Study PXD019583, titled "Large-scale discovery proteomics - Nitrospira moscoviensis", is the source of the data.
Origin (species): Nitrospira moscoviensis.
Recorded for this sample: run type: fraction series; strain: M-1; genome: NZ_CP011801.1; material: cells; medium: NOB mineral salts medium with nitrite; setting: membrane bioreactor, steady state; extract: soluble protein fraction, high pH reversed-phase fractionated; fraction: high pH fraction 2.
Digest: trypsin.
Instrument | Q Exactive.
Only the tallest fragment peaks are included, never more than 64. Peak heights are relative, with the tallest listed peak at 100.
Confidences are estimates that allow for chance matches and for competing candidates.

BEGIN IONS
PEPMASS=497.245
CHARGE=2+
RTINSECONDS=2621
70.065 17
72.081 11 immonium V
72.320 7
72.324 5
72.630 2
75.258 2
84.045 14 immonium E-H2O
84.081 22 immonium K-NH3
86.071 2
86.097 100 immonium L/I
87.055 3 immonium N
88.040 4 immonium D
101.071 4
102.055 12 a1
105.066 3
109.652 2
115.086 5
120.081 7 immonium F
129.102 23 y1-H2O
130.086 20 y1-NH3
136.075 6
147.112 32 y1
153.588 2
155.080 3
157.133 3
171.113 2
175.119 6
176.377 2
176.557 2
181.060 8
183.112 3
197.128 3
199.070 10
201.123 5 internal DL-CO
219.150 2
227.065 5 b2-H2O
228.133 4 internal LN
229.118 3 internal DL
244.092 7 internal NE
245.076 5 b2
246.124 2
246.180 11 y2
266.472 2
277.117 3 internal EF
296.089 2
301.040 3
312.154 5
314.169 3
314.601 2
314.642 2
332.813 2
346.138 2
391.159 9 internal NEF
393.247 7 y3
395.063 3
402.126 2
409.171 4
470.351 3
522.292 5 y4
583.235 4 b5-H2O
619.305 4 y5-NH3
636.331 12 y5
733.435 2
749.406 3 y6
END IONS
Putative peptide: EDLNEFVK [confident, 99%]
Chemical formula: C44H68N10O16; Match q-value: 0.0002